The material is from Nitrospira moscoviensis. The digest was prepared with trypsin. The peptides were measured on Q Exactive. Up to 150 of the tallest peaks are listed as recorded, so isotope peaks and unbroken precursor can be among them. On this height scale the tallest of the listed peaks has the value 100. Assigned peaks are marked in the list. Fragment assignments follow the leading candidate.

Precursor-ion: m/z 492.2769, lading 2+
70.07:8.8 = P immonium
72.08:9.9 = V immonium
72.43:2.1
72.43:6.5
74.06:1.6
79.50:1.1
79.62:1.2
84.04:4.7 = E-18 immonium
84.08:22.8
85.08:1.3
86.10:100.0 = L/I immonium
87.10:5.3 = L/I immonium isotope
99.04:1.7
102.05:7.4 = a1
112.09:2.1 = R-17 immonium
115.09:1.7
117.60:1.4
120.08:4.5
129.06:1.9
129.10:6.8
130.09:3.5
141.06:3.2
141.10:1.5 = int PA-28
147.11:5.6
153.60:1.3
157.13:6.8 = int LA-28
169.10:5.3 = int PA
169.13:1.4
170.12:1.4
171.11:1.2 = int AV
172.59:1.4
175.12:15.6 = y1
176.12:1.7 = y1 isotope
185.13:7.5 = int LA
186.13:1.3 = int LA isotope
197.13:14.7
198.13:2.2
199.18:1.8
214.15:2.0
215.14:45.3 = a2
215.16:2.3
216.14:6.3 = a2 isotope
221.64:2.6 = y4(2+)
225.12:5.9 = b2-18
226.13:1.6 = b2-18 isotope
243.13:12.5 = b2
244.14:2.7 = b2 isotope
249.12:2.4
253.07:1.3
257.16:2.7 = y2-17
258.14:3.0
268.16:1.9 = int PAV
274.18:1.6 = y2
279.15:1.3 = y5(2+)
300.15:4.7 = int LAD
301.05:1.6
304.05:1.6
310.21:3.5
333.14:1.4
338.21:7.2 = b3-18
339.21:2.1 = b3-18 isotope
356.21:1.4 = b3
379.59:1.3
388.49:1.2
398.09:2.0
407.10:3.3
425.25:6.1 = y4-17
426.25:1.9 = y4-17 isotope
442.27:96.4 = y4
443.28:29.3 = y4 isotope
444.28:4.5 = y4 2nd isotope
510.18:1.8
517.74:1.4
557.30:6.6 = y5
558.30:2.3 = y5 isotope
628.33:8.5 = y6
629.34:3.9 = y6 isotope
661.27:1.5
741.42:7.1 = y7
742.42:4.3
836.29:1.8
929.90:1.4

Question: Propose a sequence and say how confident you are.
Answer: {"ELLADPAVR": "very high, 99%"}

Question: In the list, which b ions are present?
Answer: b2 and b3.

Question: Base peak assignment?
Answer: Identity of m/z 86.10: L/I immonium - the immonium ion of leucine or isoleucine.